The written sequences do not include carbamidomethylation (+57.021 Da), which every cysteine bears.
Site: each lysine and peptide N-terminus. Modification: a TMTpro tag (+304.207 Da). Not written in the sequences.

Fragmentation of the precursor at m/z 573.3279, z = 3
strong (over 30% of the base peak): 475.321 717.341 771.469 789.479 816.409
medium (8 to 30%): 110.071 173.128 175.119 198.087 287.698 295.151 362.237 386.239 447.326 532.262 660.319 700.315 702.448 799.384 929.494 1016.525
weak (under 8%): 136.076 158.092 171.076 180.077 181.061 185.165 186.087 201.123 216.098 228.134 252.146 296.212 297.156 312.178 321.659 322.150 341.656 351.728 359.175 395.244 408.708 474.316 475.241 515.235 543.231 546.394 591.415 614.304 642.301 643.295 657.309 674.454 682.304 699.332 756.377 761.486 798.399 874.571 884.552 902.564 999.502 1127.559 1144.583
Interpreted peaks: 110.071 = immonium H; 136.076 = immonium Y; 158.092 = y1-NH3; 173.128 = int SI-CO; 175.119 = y1; 186.087 = int GQ; 198.087 = int QS-H2O; 201.123 = int SI; 216.098 = int QS; 228.134 = int VQ; 295.151 = y2-NH3; 312.178 = y2; 322.150 = y5-NH3++; 359.175 = y6++; 362.237 = b1; 408.708 = y7++; 447.326 = a2; 475.241 = y3; 475.321 = b2; 515.235 = y4-NH3; 532.262 = y4; 546.394 = a3; 643.295 = y5-NH3; 660.319 = y5; 674.454 = a4; 700.315 = y6-NH3; 702.448 = b4; 717.341 = y6; 761.486 = a5; 771.469 = b5-H2O; 789.479 = b5; 799.384 = y7-NH3; 816.409 = y7; 874.571 = a6; 884.552 = b6-H2O; 902.564 = b6; 929.494 = y8; 999.502 = y9-NH3; 1016.525 = y9; 1127.559 = y10-NH3; 1144.583 = y10
Proposed sequence: GIVQSIVGQGYHR
Estimated confidence: 0.99
Modified residues: only the fixed ones | Monoisotopic mass: 1716.9596 Da | Error: +1.3 ppm | Matched intensity: 87% | Cleavages seen: 12 of 12 | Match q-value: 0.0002 | Protein: CCR4-NOT transcription complex subunit 10 (CNOT10, Q9H9A5) | Location: 419-431 | Protein's organism: Homo sapiens | Observed mass: 1716.962 Da

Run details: The sample was obtained from Homo sapiens. Recorded for this sample: material: cells. Cleavage enzyme: trypsin. Peptides were fragmented with HCD.